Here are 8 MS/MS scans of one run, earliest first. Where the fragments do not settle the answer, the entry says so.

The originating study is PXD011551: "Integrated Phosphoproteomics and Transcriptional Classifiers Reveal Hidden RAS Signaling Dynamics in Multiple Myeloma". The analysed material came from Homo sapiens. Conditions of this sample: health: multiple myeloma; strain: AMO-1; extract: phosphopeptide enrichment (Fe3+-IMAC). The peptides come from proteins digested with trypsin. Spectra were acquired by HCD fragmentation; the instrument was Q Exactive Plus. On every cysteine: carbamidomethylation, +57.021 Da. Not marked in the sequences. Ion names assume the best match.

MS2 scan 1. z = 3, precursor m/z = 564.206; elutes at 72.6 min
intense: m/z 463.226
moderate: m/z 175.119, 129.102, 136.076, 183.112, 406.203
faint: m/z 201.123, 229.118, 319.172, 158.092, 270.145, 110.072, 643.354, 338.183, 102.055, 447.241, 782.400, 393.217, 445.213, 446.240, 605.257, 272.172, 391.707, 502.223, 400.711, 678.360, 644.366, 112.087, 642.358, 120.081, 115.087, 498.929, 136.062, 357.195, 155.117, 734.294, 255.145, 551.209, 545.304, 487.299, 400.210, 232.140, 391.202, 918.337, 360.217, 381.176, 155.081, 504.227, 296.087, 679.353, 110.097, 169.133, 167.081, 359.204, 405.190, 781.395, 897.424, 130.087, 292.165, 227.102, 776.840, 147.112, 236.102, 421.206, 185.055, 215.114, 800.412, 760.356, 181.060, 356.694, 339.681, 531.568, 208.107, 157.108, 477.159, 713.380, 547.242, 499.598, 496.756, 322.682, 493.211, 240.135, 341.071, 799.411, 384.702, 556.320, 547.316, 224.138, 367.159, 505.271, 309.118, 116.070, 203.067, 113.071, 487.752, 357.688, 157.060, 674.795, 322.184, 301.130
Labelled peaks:
175.119 → y1
232.140 → y2
319.172 → y3
406.203 → y4
463.226 → y5
292.165 → b2
421.206 → b3
157.108 → y1-H2O
158.092 → y1-NH3
215.114 → y2-NH3
445.213 → y5-H2O
760.356 → y8-H3PO4
605.257 → b5-H3PO4
734.294 → b6-H3PO4
393.217 → a3
102.055 → Imm-E
112.087 → Imm-R-NH3
136.076 → Imm-Y
Matches:
- KYES(ph)DEDS(ph)LGSSGR via the M+1 peak, probability 0.99
Formula: C61H98N18O34P2; Theoretical neutral mass: 1688.5968 Da; Backbone bonds with an ion: 7 of 13; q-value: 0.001; Stretches of unproven order: K1-Y2, S4-L9

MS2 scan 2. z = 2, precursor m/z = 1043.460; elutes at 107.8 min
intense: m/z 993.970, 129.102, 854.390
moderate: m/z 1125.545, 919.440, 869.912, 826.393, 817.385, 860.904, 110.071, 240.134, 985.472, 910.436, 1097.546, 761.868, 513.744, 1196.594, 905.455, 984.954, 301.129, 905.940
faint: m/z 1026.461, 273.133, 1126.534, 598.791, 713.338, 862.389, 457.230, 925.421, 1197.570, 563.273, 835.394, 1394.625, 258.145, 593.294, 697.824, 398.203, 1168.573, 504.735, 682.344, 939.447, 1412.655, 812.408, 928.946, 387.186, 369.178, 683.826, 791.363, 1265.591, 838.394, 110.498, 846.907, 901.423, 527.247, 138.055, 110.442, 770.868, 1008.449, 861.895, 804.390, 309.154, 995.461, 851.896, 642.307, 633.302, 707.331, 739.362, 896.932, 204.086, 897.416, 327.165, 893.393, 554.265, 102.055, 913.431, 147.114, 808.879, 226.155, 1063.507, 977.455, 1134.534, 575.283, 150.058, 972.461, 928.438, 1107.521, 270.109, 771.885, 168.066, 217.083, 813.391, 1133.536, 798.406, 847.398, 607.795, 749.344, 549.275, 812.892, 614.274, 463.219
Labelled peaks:
150.058 → y1
593.294 → y5
301.129 → b2
457.230 → b3
682.344 → b6
739.362 → b7
854.390 → b8
925.421 → b9
463.219 → b9 2+
1026.461 → b10
513.744 → b10 2+
1125.545 → b11
563.273 → b11 2+
1196.594 → b12
598.791 → b12 2+
575.283 → y5-H2O
791.363 → y7-H3PO4
862.389 → y8-H3PO4
1133.536 → y11-H3PO4
1008.449 → b10-H2O
504.735 → b10-H2O 2+
1107.521 → b11-H2O
554.265 → b11-H2O 2+
1265.591 → b13-H3PO4
633.302 → b13-H3PO4 2+
1394.625 → b14-H3PO4
697.824 → b14-H3PO4 2+
761.868 → b15-H3PO4 2+
826.393 → b16-H3PO4 2+
869.912 → b17-H3PO4 2+
919.440 → b18-H3PO4 2+
273.133 → a2
1097.546 → a11
993.970 → precursor-H3PO4 2+
217.083 → internal ES
240.134 → internal EK-H2O
258.145 → internal EK
369.178 → internal EKE-H2O
387.186 → internal EKE
102.055 → Imm-E
110.071 → Imm-H
1134.534 → y11-H3PO4 iso1
Matches:
- HYRGPAGDATVAS(ph)EKESVM via the M+1 peak, probability 0.70
- HYRGPAGDATVASEKES(ph)VM via the M+1 peak, probability 0.25

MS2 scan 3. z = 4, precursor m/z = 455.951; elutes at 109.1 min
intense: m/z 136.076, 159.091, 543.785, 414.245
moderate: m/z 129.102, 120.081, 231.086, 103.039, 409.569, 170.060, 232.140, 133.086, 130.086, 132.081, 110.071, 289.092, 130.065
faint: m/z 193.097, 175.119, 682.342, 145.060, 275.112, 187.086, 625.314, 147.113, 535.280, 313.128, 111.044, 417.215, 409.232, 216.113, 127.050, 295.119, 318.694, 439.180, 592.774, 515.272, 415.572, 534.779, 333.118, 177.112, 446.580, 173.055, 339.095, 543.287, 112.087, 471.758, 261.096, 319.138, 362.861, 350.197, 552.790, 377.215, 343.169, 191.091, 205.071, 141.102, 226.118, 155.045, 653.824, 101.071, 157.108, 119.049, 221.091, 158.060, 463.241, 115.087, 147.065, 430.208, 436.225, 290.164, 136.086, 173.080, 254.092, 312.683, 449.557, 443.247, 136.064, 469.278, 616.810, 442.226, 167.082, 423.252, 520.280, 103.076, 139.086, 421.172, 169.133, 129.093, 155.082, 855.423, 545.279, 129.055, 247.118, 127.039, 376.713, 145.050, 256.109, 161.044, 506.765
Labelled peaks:
175.119 → y1
232.140 → y2
592.774 → y10 2+
173.055 → b2
157.108 → y1-H2O
343.169 → y3-H2O
430.208 → y4-H3PO4
543.287 → y5-H3PO4
350.197 → y6-H3PO4 2+
414.245 → y7-H3PO4 2+
471.758 → y8-H3PO4 2+
515.272 → y9-H3PO4 2+
543.785 → y10-H3PO4 2+
625.314 → y11-H3PO4 2+
653.824 → y12-H3PO4 2+
682.342 → y13-H3PO4 2+
155.045 → b2-H2O
145.060 → a2
193.097 → internal GY-CO
221.091 → internal GY
112.087 → Imm-R-NH3
136.076 → Imm-Y
159.091 → Imm-W
Matches:
- DGWGGYGSDKRLS(ph)EGR via the M+1 peak, probability 0.99
Formula: C73H111N24O29P; Theoretical neutral mass: 1818.7686 Da; Backbone bonds with an ion: 4 of 15; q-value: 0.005; Stretches of unproven order: D1-G2, W3-Y6, G7-E14

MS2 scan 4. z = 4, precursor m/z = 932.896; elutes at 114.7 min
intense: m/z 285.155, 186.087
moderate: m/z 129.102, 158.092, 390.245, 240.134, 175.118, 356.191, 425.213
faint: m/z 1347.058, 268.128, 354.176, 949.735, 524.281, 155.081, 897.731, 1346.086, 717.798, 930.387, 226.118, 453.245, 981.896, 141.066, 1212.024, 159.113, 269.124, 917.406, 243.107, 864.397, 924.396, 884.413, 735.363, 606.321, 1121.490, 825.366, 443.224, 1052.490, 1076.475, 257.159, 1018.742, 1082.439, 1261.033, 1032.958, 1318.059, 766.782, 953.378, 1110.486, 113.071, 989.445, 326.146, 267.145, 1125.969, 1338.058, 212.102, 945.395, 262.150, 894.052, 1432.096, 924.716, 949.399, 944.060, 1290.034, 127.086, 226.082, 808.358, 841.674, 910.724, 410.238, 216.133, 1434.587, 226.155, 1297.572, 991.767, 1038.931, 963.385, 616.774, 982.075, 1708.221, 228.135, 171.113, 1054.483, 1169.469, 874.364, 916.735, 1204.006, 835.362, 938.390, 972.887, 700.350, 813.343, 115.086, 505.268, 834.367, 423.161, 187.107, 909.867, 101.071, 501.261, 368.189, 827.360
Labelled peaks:
175.118 → y1
262.150 → y2
390.245 → y3
505.268 → y4
606.321 → y5
735.363 → y6
368.189 → y6 2+
864.397 → y7
1052.490 → y9
982.075 → y29 3+
186.087 → b2
285.155 → b3
356.191 → b4
443.224 → b5
1121.490 → y10-H3PO4
766.782 → y13-H3PO4 2+
874.364 → y15-H3PO4 2+
909.867 → y16-H3PO4 2+
953.378 → y17-H3PO4 2+
981.896 → y18-H3PO4 2+
1261.033 → y24-H3PO4 2+
1318.059 → y26-H3PO4 2+
267.145 → b3-H2O
268.128 → b3-NH3
425.213 → b5-H2O
524.281 → b6-H2O
158.092 → a2
257.159 → a3
127.086 → internal GP-CO
155.081 → internal GP
159.113 → internal SV-CO
171.113 → internal AV
187.107 → internal SV
212.102 → internal GPG
216.133 → internal SK
228.135 → internal VQ
243.107 → internal QN
269.124 → internal NGP
326.146 → internal NGPG
101.071 → Imm-Q
Matches:
- NAVASVQNGPGGGPSSSSIGSASKS(ph)DES(ph)STEETDKSR via the M+1 peak, probability 0.60
- NAVASVQNGPGGGPSSSSIGSAS(ph)KSDES(ph)STEETDKSR via the M+1 peak, probability 0.15
- NAVASVQNGPGGGPSSSSIGSASKS(ph)DESS(ph)TEETDKSR via the M+1 peak, probability 0.05

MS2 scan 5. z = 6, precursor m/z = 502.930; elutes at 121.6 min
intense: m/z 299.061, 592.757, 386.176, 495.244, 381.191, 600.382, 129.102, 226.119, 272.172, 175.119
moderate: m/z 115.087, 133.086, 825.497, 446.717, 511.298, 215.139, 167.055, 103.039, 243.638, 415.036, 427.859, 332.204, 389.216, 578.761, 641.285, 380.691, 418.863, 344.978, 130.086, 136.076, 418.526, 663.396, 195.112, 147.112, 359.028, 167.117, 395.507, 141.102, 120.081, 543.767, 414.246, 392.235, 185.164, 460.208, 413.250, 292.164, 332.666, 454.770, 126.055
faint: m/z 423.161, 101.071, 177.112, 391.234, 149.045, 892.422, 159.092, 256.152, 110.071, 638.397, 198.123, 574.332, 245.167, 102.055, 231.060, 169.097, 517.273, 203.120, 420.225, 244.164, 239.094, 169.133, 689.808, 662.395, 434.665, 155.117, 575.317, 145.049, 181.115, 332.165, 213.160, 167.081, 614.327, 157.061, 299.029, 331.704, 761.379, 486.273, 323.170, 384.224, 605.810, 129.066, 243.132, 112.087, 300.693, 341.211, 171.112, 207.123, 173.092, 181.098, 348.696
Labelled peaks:
175.119 → y1
600.382 → y5
300.693 → y5 2+
825.497 → y7
413.250 → y7 2+
574.332 → y10 2+
213.160 → b2
592.757 → b10 2+
395.507 → b10 3+
641.285 → b11 2+
427.859 → b11 3+
689.808 → b12 2+
460.208 → b12 3+
892.422 → b8-H3PO4
446.717 → b8-H3PO4 2+
495.244 → b9-H3PO4 2+
543.767 → b10-H3PO4 2+
185.164 → a2
292.164 → internal PPP
323.170 → internal PPQ
389.216 → internal PPPP
420.225 → internal PPPQ
486.273 → internal PPPPP
517.273 → internal PPPPQ
614.327 → internal PPPPPQ
101.071 → Imm-Q
110.071 → Imm-H
112.087 → Imm-R-NH3
Matches:
- VISHDRDS(ph)PPPPPPPPPPPQPQPSLKR via the M+2 peak, probability 0.75
- VIS(ph)HDRDSPPPPPPPPPPPQPQPSLKR via the M+2 peak, probability 0.15

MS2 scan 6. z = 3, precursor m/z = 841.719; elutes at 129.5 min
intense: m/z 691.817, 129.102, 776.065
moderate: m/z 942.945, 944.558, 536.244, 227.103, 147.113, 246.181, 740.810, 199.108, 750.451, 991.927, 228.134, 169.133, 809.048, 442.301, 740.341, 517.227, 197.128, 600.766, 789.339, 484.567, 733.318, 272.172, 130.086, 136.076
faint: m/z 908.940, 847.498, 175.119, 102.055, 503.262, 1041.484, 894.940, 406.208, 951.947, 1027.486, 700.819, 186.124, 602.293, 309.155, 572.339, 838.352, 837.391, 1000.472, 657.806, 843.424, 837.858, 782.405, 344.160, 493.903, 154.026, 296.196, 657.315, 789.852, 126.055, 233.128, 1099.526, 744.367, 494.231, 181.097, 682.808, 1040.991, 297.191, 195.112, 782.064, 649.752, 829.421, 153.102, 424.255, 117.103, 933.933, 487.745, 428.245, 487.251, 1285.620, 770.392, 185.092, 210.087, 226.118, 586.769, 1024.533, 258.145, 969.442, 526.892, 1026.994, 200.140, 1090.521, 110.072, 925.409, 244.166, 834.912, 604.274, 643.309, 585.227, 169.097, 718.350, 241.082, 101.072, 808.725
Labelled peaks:
147.113 → y1
246.181 → y2
442.301 → y4
750.451 → y7
847.498 → y8
424.255 → y8 2+
944.558 → y9
602.293 → b6
585.227 → b10 2+
649.752 → b11 2+
129.102 → y1-H2O
130.086 → y1-NH3
969.442 → y17-H3PO4 2+
536.244 → b10-H3PO4 2+
600.766 → b11-H3PO4 2+
657.315 → b12-H3PO4 2+
740.810 → b13-H3PO4 2+
789.339 → b14-H3PO4 2+
837.858 → b15-H3PO4 2+
991.927 → b18-H3PO4 2+
101.072 → a2
808.725 → precursor-H3PO4 3+
296.196 → internal PVV
309.155 → internal PPN
406.208 → internal PPPN
503.262 → internal PPPPN
102.055 → Imm-E
838.352 → b15-H3PO4 2+ iso1
Matches:
- AGTRTDS(ph)REDEIS(ph)PPPPNPVVK via the M+1 peak, probability 0.85
- AGTRT(ph)DSREDEIS(ph)PPPPNPVVK via the M+1 peak, probability 0.05
Formula: C100H166N30O42P2; Theoretical neutral mass: 2521.1251 Da; Backbone bonds with an ion: 9 of 21; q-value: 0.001; Stretches of unproven order: A1-D6, S7-D10, I12-S13, P16-N18, P19-V20

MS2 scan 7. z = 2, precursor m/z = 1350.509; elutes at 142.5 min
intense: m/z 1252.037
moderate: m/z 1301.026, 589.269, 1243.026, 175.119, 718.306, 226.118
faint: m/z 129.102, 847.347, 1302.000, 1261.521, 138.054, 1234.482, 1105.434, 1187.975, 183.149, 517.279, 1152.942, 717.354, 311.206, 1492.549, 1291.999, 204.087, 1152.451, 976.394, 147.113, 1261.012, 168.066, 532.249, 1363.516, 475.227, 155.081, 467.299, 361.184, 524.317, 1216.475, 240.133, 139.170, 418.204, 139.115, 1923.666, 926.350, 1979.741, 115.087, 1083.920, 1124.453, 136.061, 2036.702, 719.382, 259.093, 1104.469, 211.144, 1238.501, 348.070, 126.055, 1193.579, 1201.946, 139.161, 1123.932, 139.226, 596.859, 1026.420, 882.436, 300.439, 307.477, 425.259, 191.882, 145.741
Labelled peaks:
175.119 → y1
361.184 → y3
418.204 → y4
475.227 → y5
532.249 → y6
589.269 → y7
718.306 → y8
847.347 → y9
976.394 → y10
1105.434 → y11
1234.482 → y12
1363.516 → y13
1492.549 → y14
467.299 → b5
524.317 → b6
1216.475 → y12-H2O
240.133 → b3-NH3
1238.501 → b12-H3PO4
1301.026 → precursor-H3PO4 2+
226.118 → internal AGP
Matches:
- KAGPLGGSS(ph)Y(ph)EEEEEEEEGGGGGER via the M+1 peak, probability 0.35
- KAGPLGGS(ph)SY(ph)EEEEEEEEGGGGGER via the M+1 peak, probability 0.30
- KAGPLGGS(ph)S(ph)YEEEEEEEEGGGGGER via the M+1 peak, probability 0.30

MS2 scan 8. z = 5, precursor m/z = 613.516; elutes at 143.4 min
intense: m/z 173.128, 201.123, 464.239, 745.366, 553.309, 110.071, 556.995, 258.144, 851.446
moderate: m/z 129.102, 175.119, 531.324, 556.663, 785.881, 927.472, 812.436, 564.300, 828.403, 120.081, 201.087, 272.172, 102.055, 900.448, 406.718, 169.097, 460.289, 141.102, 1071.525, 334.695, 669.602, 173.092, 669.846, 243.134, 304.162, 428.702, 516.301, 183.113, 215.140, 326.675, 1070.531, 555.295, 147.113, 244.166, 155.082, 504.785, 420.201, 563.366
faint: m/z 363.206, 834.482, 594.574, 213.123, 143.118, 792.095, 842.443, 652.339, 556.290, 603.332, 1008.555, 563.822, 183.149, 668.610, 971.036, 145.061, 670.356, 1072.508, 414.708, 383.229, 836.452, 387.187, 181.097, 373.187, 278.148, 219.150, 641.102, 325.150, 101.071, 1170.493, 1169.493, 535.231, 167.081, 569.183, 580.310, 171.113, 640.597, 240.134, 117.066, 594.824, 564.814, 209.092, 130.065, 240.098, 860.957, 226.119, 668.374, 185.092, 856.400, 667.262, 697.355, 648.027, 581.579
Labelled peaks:
175.119 → y1
460.289 → y4
531.324 → y5
334.695 → y6 2+
363.206 → y7 2+
812.436 → y8
406.718 → y8 2+
1008.555 → y10
504.785 → y10 2+
553.309 → y11 2+
834.482 → y16 2+
556.663 → y16 3+
971.036 → y19 2+
145.061 → b2
258.144 → b3
387.187 → b4
240.134 → b3-H2O
117.066 → a2
563.366 → internal PRPLV
102.055 → Imm-E
110.071 → Imm-H
556.995 → y16 3+ iso1
Matches:
- SGLEPASS(ph)PSKGSEPRPLVPPVSGHATIAR via the M+2 peak, probability 0.65
- SGLEPAS(ph)SPSKGSEPRPLVPPVSGHATIAR via the M+2 peak, probability 0.15
- SGLEPASSPS(ph)KGSEPRPLVPPVSGHATIAR via the M+2 peak, probability 0.10